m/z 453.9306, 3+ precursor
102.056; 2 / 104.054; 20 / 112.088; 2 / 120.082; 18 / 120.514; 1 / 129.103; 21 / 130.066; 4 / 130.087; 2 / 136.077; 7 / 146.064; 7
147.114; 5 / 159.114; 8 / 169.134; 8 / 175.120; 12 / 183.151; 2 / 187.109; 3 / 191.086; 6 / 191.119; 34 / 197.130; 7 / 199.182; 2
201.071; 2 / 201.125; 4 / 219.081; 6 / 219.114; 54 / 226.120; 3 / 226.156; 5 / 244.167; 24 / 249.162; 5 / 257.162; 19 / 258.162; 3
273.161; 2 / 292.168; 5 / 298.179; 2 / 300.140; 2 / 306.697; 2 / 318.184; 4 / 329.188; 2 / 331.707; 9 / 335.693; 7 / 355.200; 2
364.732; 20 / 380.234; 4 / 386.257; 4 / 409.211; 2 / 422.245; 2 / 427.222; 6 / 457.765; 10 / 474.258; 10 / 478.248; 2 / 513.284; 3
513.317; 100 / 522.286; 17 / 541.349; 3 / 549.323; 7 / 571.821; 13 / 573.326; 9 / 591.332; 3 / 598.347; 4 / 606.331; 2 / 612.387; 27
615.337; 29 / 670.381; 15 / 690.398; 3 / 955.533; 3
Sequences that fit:
1. IYKWVPVTEPK | very high
PTMs: none | Monoisotopic mass: 1358.7598 Da | Mass error: +7.5 ppm | Intensity explained: 26% | Measured neutral mass: 1358.770 Da
Ion assignments: 102.056 imm(E); 129.103 y1-H2O+; 130.087 y1-NH3+; 136.077 imm(Y); 147.114 y1+; 187.109 y3++; 226.156 y2-H2O+; 244.167 y2+; 249.162 a2+; 298.179 internal PVT; 335.693 y6++; 355.200 y3-H2O+; 427.222 internal PVTE; 474.258 y4+; 478.248 internal YKW; 573.326 y5+; 591.332 b4+; 615.337 y10-NH3++; 670.381 y6+; 690.398 b5+; 955.533 y8+

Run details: The sample comes from Homo sapiens. Recorded for this sample: treatment: BRG1 immunoprecipitation; extract: chromatin-bound proteins (RIME); method: Q Exactive HF, data-dependent MS2, label-free. Proteins were subjected to digestion with trypsin. Precursors were fragmented using HCD.